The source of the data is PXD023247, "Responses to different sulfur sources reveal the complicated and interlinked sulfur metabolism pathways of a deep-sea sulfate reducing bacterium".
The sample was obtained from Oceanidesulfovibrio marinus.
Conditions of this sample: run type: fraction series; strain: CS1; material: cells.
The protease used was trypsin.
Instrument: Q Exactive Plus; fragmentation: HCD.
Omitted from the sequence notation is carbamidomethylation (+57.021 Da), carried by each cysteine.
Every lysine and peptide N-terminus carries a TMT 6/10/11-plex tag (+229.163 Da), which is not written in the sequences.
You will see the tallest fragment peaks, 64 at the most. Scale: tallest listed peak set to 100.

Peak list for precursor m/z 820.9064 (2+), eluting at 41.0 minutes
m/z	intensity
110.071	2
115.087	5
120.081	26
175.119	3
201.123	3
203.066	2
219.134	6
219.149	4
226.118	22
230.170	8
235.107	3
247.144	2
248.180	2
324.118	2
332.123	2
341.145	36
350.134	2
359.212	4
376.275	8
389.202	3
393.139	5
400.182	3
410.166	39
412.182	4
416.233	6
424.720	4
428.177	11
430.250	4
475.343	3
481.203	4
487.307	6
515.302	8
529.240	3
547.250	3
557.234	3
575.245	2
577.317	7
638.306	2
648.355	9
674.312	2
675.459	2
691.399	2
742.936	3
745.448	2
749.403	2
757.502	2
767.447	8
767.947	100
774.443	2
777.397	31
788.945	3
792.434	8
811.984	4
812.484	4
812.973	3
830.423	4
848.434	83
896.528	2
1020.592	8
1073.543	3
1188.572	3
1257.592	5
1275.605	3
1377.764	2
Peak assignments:
y2 +VT	219.134
b1 +E	359.212
b2 +A	430.250
b3 +F	577.317
b4 +A	648.355
b5 +E	777.397
b6 +A	848.434
b8 +PQ	1073.543
b9 +D	1188.572
b10 +S	1275.605
y2-H2O	201.123
b6-H2O	830.423
b10-H2O	1257.592
a5	749.403
int(DSF-H2O)	332.123
int(PQD)	341.145
int(DSF)	350.134
int(APQD)	412.182
int(PQDS)	428.177
int(PQDSF)	575.245
int(PQDSFV)	674.312
immonium F	120.081
whole tag	230.170
Call: EAFAEAPQDSFVT
Conf.: almost certain, 99%
Molecular formula: C71[13C]4H110N15[15N]O25 | Mass error: +3.0 ppm | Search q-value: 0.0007 | Protein match: DUF4198 domain-containing protein (DQK91_18590, A0A6P1ZCS2) | Peptide ends: one end was not made by the enzyme | Order taken from the database: P7-Q8, V12-T13